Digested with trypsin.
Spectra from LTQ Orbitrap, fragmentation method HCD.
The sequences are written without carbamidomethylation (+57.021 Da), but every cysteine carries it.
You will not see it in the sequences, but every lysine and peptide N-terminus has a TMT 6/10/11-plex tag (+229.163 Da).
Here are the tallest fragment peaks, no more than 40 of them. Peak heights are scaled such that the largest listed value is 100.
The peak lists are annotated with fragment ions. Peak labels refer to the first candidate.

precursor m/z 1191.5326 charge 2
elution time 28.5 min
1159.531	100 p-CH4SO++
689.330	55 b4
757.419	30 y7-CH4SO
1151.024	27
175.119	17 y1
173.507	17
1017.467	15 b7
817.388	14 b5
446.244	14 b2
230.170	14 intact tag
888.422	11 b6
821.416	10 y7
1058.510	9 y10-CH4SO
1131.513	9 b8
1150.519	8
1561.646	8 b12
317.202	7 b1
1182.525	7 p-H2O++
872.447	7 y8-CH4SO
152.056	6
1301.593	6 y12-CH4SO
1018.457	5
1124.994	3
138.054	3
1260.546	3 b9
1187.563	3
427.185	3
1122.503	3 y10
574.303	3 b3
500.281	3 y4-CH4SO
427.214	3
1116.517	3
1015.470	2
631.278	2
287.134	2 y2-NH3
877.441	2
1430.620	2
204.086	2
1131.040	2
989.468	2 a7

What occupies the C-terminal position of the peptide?
Arginine (R)

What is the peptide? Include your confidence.
SEQDQAENEGEDSAVLM[Oxidation]ER (99%)

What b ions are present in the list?
b1, b2, b3, b4, b5, b6, b7, b8, b9 and b12.

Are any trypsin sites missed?
No, none.